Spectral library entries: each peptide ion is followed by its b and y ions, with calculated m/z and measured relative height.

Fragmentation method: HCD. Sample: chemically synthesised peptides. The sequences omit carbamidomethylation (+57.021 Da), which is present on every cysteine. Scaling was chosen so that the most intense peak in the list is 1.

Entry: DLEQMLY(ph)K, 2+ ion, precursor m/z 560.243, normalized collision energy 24
147.113	0.47 <y1>
229.118	1.00 <b2>
358.161	0.23 <b3>
390.142	0.73 <y2>
446.188	0.18 <y6 2+>
503.227	0.89 <y3>
634.267	0.56 <y4>
762.326	0.25 <y5>
891.368	1.00 <y6>

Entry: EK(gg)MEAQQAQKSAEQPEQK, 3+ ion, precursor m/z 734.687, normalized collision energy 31
147.113	0.06 <y1>
275.171	0.09 <y2>
315.166	0.06 <y5 2+>
372.188	0.12 <b2>
404.214	0.01 <y3>
416.187	0.01 <b6 2+>
501.267	0.30 <y4>
503.228	0.06 <b3>
515.735	0.01 <b8 2+>
522.770	0.08 <y9 2+>
586.799	0.03 <y10 2+>
622.318	0.06 <y11 2+>
629.325	0.06 <y5>
632.271	0.02 <b4>
686.347	0.10 <y12 2+>
687.328	0.03 <b11 2+>
703.308	0.02 <b5>
722.846	0.02 <b12 2+>
750.376	0.10 <y13 2+>
758.368	0.08 <y6>
785.895	0.30 <y14 2+>
787.367	0.05 <b13 2+>
829.405	0.09 <y7>
831.367	0.02 <b6>
850.416	0.42 <y15 2+>
915.936	0.80 <y16 2+>
916.437	1.00 <y8>
964.444	0.02 <b16 2+>
1030.462	0.02 <b8>
1044.532	0.09 <y9>
1158.521	0.02 <b9>
1172.591	0.05 <y10>
1243.628	0.03 <y11>

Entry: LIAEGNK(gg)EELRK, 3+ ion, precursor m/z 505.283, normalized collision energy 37
147.113	0.09 <y1>
227.175	0.36 <b2>
303.214	0.29 <y2>
416.298	0.41 <y3>
458.764	0.24 <y6 2+>
515.786	0.35 <y7 2+>
544.296	0.79 <y8 2+>
545.341	0.44 <y4>
608.818	0.37 <y9 2+>
644.336	1.00 <y10 2+>
674.383	0.87 <y5>
700.878	0.08 <y11 2+>
916.521	0.39 <y6>
1030.564	0.16 <y7>
1087.585	0.73 <y8>
1216.628	0.14 <y9>
1287.665	0.06 <y10>

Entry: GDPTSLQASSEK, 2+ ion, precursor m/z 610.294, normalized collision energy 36
147.113	0.14 <y1>
173.056	0.10 <b2>
270.108	0.04 <b3>
276.155	0.07 <y2>
325.161	0.02 <y6 2+>
363.187	0.21 <y3>
371.156	0.03 <b4>
381.703	0.01 <y7 2+>
450.219	0.35 <y4>
458.188	0.04 <b5>
521.257	0.48 <y5>
524.269	0.42 <y10 2+>
571.272	0.03 <b6>
649.315	0.40 <y6>
699.331	0.01 <b7>
762.399	0.34 <y7>
849.431	1.00 <y8>
950.479	0.70 <y9>
1047.532	0.14 <y10>

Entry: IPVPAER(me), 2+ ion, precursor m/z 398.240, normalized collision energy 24
189.135	0.02 <y1>
211.144	0.19 <b2>
243.637	0.15 <y4 2+>
293.171	0.03 <y5 2+>
310.213	0.07 <b3>
341.698	0.44 <y6 2+>
389.214	0.01 <y3>
486.267	1.00 <y4>
585.336	0.19 <y5>
682.388	0.24 <y6>